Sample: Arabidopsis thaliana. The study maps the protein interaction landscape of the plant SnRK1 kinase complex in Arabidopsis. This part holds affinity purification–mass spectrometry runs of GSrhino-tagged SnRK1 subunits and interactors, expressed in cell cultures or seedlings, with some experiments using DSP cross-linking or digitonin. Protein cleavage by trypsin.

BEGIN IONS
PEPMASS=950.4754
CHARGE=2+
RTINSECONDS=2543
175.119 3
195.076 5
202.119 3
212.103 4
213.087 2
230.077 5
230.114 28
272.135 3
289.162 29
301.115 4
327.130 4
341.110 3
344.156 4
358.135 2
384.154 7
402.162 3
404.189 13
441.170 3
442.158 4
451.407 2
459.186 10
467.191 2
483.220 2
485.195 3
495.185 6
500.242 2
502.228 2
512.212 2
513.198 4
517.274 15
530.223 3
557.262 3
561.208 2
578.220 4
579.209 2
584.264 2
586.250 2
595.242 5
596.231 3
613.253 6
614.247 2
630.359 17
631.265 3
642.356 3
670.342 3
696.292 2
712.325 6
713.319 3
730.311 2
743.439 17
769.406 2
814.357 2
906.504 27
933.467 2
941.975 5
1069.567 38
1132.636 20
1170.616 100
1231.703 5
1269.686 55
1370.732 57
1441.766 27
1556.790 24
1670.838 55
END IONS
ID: TQNDATVTYYLLLDNR, very high, 99%
Mods: none
Formula: C83H130N22O29
Calculated monoisotopic mass: 1898.9374 Da
Explained intensity: 85%
Bond coverage: 14 of 15
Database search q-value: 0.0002
Order not shown by the fragments: T1-Q2
Annotation: 1170.616 = y9, 1370.732 = y11, 1269.686 = y10, 1670.838 = y14, 1069.567 = y8, 289.162 = y2, 230.114 = b2, 906.504 = y7, 1441.766 = y12, 1556.790 = y13, 630.359 = y5, 743.439 = y6, 517.274 = y4, 404.189 = y3, 459.186 = b4, 613.253 = b6-H2O, 712.325 = b7-H2O, 230.077 = int. ND, 301.115 = int. NDA, 442.158 = b4-NH3, 513.198 = b5-NH3, 344.156 = b3, 327.130 = b3-NH3, 212.103 = b2-H2O, 441.170 = b4-H2O, 530.223 = b5, 175.119 = y1, 272.135 = y2-NH3, 402.162 = int. NDAT, 631.265 = b6, 202.119 = a2, 614.247 = b6-NH3, 814.357 = b8-NH3, 358.135 = int. QND, 512.212 = b5-H2O, 213.087 = b2-NH3, 502.228 = a5, 500.242 = y4-NH3